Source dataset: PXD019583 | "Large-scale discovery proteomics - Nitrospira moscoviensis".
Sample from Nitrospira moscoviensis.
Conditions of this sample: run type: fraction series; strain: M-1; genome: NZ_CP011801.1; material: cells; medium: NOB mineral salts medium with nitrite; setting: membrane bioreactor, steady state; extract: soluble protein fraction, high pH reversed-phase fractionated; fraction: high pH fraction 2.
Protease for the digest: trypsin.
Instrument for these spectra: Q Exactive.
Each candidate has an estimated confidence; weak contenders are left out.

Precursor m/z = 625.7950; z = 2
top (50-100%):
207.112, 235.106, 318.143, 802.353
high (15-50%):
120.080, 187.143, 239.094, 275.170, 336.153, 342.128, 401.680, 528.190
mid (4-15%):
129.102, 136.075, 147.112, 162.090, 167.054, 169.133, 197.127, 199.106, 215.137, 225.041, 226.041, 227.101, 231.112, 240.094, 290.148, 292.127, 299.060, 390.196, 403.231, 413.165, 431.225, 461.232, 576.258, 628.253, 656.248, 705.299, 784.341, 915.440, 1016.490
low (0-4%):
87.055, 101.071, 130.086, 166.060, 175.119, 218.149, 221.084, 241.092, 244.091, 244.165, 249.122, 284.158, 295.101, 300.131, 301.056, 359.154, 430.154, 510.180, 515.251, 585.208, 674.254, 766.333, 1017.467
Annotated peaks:
147.11: y1 +K
218.15: y2 +A
275.17: y3 +G
390.20: y4 +D
461.23: y5 +A
576.26: y6 +D
705.30: y7 +E
802.35: y8 +P
401.68: y8^2
915.44: y9 +L
1016.49: y10 +T
235.11: b2 +SF
336.15: b3 +T
129.10: y1-H2O
130.09: y1-NH3
784.34: y8-H2O
318.14: b3-H2O
431.23: b4-H2O
207.11: a2
187.14: int(TL-CO)
197.13: int(TL-H2O)
199.11: int(PE-CO)
215.14: int(TL)
227.10: int(PE)
231.11: int(FT-H2O)
244.09: int(ADG)
249.12: int(FT)
342.13: int(PED)
413.17: int(PEDA)
528.19: int(PEDAD)
585.21: int(PEDADG)
120.08: Imm-F
ID: SFTLPEDADGAK
Confidence: confident
Modified residues: none; Elemental formula: C54H83N13O21; Backbone bonds with an ion: 10 of 11; Source protein: Heat shock protein, Hsp20 family (NITMOv2_3932, A0A0K2GI74); Protein positions: 116-127; Measured neutral mass: 1249.575 Da